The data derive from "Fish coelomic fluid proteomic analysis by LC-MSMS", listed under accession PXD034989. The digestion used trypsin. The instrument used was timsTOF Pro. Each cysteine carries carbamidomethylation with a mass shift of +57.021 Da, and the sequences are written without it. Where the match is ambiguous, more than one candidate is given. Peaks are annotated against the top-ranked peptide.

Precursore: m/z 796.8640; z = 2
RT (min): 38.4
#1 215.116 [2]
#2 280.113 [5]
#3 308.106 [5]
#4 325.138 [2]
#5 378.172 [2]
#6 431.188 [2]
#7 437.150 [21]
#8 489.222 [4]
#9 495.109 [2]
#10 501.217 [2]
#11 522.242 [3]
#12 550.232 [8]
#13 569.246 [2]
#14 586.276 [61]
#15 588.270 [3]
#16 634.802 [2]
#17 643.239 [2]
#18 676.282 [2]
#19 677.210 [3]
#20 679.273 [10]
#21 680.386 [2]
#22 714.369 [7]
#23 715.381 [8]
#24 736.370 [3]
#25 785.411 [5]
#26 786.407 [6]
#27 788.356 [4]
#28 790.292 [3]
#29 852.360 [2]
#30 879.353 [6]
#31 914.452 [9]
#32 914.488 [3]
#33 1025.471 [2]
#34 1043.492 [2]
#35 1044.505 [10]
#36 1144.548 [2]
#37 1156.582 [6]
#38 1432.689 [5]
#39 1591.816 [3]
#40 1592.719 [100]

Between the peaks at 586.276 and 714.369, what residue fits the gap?
That is a gap of 128.093, so it matches lysine (K) (residue mass 128.095).

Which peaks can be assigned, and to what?
y4 at 489.222; y5 at 586.276; y6 at 714.369; y7 at 785.411; y8 at 914.452; y9 at 1043.492; y10 at 1156.582; y12 at 1432.689; b2 at 308.106; b3 at 437.150; b4 at 550.232; b5 at 679.273; b7 at 879.353; y5-NH3 at 569.246; y9-H2O at 1025.471; y11-NH3^2 at 634.802; a2 at 280.113; precursor-NH3^2 at 788.356; precursor at 1592.719; int(ELEE) at 501.217

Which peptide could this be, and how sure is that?
1. CFELEEAKPPGCR (confidence 99%)

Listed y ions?
y4, y5, y6, y7, y8, y9, y10 and y12.

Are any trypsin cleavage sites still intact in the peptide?
There are none.

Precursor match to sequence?
The error is +0.7 ppm relative to the theoretical m/z of 796.8634.